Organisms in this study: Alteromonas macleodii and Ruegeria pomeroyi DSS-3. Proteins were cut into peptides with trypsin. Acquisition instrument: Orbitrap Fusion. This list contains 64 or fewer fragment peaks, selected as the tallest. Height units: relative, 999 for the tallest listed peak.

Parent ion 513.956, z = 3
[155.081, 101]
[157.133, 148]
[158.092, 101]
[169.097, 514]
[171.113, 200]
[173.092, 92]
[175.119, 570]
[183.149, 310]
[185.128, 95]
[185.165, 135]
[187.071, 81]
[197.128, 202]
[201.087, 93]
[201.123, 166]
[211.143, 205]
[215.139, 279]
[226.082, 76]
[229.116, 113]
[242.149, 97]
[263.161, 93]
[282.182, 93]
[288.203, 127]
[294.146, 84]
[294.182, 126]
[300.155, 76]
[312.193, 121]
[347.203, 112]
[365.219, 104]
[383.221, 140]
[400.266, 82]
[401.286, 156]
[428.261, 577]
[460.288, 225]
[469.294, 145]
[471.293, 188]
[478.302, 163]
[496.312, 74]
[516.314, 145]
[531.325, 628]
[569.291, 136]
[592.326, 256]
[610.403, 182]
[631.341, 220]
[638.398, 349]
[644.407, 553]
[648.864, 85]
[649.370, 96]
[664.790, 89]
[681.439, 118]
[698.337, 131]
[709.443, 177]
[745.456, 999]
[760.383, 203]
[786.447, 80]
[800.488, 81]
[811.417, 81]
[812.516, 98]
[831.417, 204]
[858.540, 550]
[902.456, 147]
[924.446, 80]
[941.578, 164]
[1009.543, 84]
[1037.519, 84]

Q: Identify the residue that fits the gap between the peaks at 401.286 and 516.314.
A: The gap amounts to 115.028; the matching residue is aspartate (D) at residue mass 115.027.

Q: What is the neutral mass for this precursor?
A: From (m/z − 1.00728) × 3 we get 1538.846 Da.

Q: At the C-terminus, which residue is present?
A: R, that is, arginine.

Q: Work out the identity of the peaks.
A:
b4: 428.26
y1: 175.12
b6: 638.40
y5: 631.34
y7: 831.42
y6: 760.38
a6: 610.40
y3: 401.29
y8: 902.46
y4: 516.31
y2: 288.20
y1-NH3: 158.09
int APL: 282.18
b5^2: 263.16
a4: 400.27

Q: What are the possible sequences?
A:
1. RVTAPLAAEDDLLR (0.99)

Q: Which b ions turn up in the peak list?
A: b4, b5 and b6.

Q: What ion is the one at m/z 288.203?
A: It is y2 at m/z 288.203: the last 2 residues (LR), charge 1+.

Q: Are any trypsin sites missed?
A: 1, C-terminal to R1.

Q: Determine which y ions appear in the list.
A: y1, y2, y3, y4, y5, y6, y7 and y8.